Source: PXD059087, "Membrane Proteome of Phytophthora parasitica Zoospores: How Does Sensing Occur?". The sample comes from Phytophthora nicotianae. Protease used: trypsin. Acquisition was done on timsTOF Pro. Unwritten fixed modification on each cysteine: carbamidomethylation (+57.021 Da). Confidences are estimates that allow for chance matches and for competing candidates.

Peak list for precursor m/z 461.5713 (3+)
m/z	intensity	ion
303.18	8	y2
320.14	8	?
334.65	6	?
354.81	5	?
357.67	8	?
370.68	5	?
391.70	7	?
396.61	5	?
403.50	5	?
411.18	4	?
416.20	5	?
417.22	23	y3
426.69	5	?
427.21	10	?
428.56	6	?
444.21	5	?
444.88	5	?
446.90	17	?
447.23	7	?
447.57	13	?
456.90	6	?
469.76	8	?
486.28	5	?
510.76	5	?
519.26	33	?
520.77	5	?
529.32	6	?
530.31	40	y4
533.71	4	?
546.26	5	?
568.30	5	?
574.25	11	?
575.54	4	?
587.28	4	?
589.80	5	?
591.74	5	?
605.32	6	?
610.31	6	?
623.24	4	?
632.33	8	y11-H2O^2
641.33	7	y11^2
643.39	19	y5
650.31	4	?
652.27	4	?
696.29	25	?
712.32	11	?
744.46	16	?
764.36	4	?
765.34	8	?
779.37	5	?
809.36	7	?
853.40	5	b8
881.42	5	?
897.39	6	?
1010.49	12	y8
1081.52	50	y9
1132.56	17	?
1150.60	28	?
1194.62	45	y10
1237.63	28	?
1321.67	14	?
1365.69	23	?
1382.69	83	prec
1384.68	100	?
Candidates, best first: {"TSIAIDTIINQR with a calcium ion in place of two protons (+37.947 Da); the site is not settled": "fairly high, 90%"}